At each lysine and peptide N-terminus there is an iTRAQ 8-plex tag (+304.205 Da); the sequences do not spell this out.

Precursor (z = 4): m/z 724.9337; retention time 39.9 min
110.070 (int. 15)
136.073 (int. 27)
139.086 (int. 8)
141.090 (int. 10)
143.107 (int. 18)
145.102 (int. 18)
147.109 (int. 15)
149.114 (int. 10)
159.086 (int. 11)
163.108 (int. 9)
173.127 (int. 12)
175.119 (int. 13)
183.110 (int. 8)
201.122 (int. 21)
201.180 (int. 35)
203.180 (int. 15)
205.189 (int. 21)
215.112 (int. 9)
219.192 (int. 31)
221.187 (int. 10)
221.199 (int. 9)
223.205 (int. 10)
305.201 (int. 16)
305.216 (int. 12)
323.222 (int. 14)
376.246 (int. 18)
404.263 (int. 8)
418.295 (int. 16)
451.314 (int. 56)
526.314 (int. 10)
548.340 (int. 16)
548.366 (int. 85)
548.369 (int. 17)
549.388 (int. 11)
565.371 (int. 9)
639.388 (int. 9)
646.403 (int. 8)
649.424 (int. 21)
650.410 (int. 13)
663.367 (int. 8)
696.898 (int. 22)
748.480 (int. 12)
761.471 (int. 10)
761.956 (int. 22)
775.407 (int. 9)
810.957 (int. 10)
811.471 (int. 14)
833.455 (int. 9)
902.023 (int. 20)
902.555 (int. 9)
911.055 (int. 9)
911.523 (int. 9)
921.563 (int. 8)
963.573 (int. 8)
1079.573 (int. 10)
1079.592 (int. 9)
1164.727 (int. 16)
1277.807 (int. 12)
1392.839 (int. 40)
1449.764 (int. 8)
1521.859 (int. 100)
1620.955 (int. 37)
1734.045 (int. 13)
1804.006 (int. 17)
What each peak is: 451.314 [y1 +K], 548.369 [y2 +P], 649.424 [y3 +T], 748.480 [y4 +V], 963.573 [y6 +SQ], 376.246 [b1 +A], 526.314 [b4²⁺ +KNE], 1164.727 [b5 +I], 1277.807 [b6 +L], 1392.839 [b7 +D], 1521.859 [b8 +E], 1620.955 [b9 +V], 1734.045 [b10 +I], 1804.006 [b11-NH3], 902.023 [b11-H2O²⁺]
Possible identities:
1) AKNEILDEVISLSQVTPK | 99%
Modifications: only the fixed ones
Formula: C108[13C]21H222N31[15N]3O39
Monoisotopic mass: 2895.7049 Da
Precursor mass error: +0.3 ppm
Share of listed intensity explained: 36%
Backbone bonds with an ion: 13 of 17
Protein match: Dynamin-like GTPase OPA1, mitochondrial (OPA1, A0ABI7ZJL2)
Residues: 652-669

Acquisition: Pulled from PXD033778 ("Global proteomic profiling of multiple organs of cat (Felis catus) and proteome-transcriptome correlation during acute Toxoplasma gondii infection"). Sample organism: Felis catus. Sample details: time: 7 days post-infection. Proteins were proteolysed with trypsin. For these measurements the instrument was TripleTOF 5600.